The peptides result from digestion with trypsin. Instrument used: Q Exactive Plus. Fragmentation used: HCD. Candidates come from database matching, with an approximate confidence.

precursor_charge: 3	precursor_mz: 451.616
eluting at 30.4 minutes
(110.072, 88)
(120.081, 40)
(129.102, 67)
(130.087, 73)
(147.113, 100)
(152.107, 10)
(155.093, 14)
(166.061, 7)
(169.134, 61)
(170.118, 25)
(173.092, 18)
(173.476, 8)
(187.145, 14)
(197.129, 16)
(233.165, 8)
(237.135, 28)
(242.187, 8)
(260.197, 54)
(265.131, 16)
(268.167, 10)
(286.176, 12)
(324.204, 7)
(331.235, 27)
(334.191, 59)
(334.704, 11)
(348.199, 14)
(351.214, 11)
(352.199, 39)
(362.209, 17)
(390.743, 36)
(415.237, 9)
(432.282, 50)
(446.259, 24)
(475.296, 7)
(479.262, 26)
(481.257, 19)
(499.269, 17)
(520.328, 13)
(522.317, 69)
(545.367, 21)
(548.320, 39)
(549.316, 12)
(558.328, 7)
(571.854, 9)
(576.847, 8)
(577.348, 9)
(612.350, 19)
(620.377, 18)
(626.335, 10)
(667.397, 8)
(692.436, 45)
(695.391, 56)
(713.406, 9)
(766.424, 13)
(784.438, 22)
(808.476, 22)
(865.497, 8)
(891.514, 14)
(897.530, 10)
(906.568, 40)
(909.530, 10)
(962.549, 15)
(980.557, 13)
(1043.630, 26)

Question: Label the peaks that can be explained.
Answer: 147.113 y1, 260.197 y2, 331.235 y3, 432.282 y4, 545.367 y5, 692.436 y6, 906.568 y7, 1043.630 y8, 522.317 y8++, 571.854 y9++, 620.377 y10++, 808.476 b6, 129.102 y1-H2O, 130.087 y1-NH3, 242.187 y2-H2O, 169.134 int(PV-CO), 173.092 int(TA), 197.129 int(PV), 237.135 int(VH), 268.167 int(ITA-H2O), 286.176 int(ITA), 324.204 int(HK[hydroxyisobutyryl]-CO), 334.191 int(PVH), 352.199 int(HK[hydroxyisobutyryl]), 362.209 int(K[hydroxyisobutyryl]F), 475.296 int(K[hydroxyisobutyryl]FI), 499.269 int(HK[hydroxyisobutyryl]F), 548.320 int(PVHK[hydroxyisobutyryl]), 612.350 int(HK[hydroxyisobutyryl]FI), 695.391 int(PVHK[hydroxyisobutyryl]F), 110.072 H immonium, 120.081 F immonium

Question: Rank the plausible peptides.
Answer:
* IPVHK[hydroxyisobutyryl]FITALK	90%